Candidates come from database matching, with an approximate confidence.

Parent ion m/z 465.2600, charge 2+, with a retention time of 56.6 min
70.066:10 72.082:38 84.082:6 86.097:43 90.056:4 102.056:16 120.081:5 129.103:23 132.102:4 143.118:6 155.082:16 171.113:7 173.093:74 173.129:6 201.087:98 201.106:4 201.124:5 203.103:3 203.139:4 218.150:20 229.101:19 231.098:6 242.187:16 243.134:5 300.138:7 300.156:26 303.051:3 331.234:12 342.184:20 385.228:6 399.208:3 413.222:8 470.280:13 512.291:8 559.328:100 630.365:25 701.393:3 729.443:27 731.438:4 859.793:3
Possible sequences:
  AEVAPMLKA [very high, 99%]
Mods: none
Molecular formula: C41H72N10O12S
Theoretical neutral mass: 928.5052 Da
Mass error: +0.3 ppm
Explained intensity: 82%
Protein: Kelch-like protein 21 (KLHL21, Q9UJP4)
Location: 363-371
Identified fragments: y_1 (90.056), y_2 (218.150), y_3 (331.234), y_5 (559.328), y_6 (630.365), b_2 (201.087), b_3 (300.156), y_2-17 (201.124), a_2 (173.093), internal VA-28 (143.118), internal VA (171.113), internal PM-28 (201.106), internal PM (229.101), internal LK (242.187), internal APM (300.138), internal PML (342.184), internal VAPM (399.208), internal APML (413.222), internal PMLK (470.280), P immonium (70.066), V immonium (72.082), K-17 immonium (84.082), L/I immonium (86.097), E immonium (102.056)

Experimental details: Sample species: Homo sapiens. Experimental condition: material: ovarian tumor tissue; clinical group: high-grade serous ovarian carcinoma; extract: MHC class I immunoprecipitated peptides (W6/32). These are peptides measured without any protease digest. Data acquired on Q Exactive HF.